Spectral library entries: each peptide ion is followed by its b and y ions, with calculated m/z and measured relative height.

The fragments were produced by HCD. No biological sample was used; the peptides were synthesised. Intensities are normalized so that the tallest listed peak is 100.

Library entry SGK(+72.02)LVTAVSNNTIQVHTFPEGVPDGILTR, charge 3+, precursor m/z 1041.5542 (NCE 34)
173.09   2 b3^2 | 175.12   42 y1 | 345.18   100 b3 | 458.26   26 b4 | 557.33   4 b5 | 559.36   43 y5 | 572.30   3 b11^2 | 769.90   3 y14^2 | 771.44   26 y7 | 927.53   11 y9
1029.56   28 b10 | 1056.57   3 y10 | 1148.09   5 y21^2 | 1153.62   52 y11 | 1197.62   5 y22^2 | 1233.14   7 y23^2 | 1283.67   10 y24^2 | 1300.69   22 y12 | 1333.20   5 y25^2 | 1389.74   3 y26^2
1401.74   22 y13 | 1538.80   27 y14 | 1637.86   8 y15 | 1765.92   5 y16

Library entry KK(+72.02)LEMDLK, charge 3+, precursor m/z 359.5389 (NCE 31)
147.11   93 y1 | 165.11   4 b2^2 | 221.65   1 b3^2 | 253.64   10 y4^2 | 260.20   100 y2 | 286.18   26 b4^2 | 329.22   53 b2 | 351.70   2 b5^2 | 375.22   44 y3 | 409.21   6 b6^2
442.30   35 b3 | 465.75   2 b7^2 | 474.76   3 y7^2 | 506.26   79 y4 | 571.34   28 b4 | 635.31   12 y5 | 702.39   5 b5 | 748.39   5 y6 | 817.41   14 b6

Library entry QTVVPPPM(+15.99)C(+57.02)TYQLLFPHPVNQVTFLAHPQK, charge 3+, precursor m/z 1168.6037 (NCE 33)
230.11   100 b2 | 329.18   80 b3 | 372.22   68 y3 | 428.25   40 b4 | 509.28   30 y4 | 1168.65   75 y10 | 1478.81   67 y13 | 1712.92   58 y15

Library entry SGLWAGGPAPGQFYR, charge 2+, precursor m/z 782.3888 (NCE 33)
145.06   1 b2 | 175.12   17 y1 | 258.14   17 b3 | 338.18   5 y2 | 444.22   15 b4 | 485.25   6 y3 | 515.26   15 b5 | 572.28   2 b6 | 629.30   4 b7 | 670.33   2 y5
726.36   2 b8 | 767.38   43 y6 | 838.42   5 y7 | 935.47   46 y8 | 992.49   33 y9 | 1049.52   100 y10 | 1120.55   70 y11 | 1306.63   10 y12

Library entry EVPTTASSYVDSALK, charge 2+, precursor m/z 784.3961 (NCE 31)
147.11   71 y1 | 229.12   28 b2 | 260.20   21 y2 | 326.17   8 b3 | 331.23   27 y3 | 398.22   8 y7^2 | 418.27   18 y4 | 528.27   7 b5 | 533.29   26 y5 | 599.30   5 b6
621.81   3 y12^2 | 632.36   23 y6 | 670.34   100 y13^2 | 686.34   5 b7 | 795.42   23 y7 | 882.46   45 y8 | 969.49   83 y9 | 1040.53   34 y10 | 1141.57   64 y11 | 1150.53   1 b11
1242.62   38 y12 | 1339.67   24 y13 | 1421.68   1 b14

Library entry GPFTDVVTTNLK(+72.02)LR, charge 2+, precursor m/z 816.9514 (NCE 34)
155.08   35 b2 | 175.12   14 y1 | 288.20   6 y2 | 302.15   15 b3 | 403.20   9 b4 | 488.32   7 y3 | 518.22   12 b5 | 601.40   4 y4 | 617.29   7 b6 | 715.45   12 y5
716.36   3 b7 | 816.49   22 y6 | 917.54   85 y7 | 918.46   1 b9 | 1016.61   100 y8 | 1115.68   42 y9 | 1230.71   49 y10 | 1331.75   42 y11 | 1478.82   16 y12

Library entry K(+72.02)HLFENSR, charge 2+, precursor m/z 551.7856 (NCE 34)
175.12   10 y1 | 262.15   2 y2 | 338.18   80 b2 | 376.19   9 y3 | 451.27   18 b3 | 451.73   38 y7^2 | 505.24   12 y4 | 598.33   2 b4 | 652.30   59 y5 | 727.38   2 b5
765.39   100 y6 | 841.42   1 b6 | 902.45   15 y7 | 928.45   1 b7

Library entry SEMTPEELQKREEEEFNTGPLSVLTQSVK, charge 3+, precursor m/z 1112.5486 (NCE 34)
147.11   21 y1 | 217.08   100 b2 | 246.18   8 y2 | 333.21   21 y3 | 348.12   34 b3 | 449.17   20 b4 | 461.27   13 y4 | 562.32   32 y5 | 675.40   23 y6 | 774.47   13 y7
861.50   27 y8 | 1071.64   24 y10 | 1128.66   32 y11 | 1229.71   17 y12 | 1444.24   52 y25^2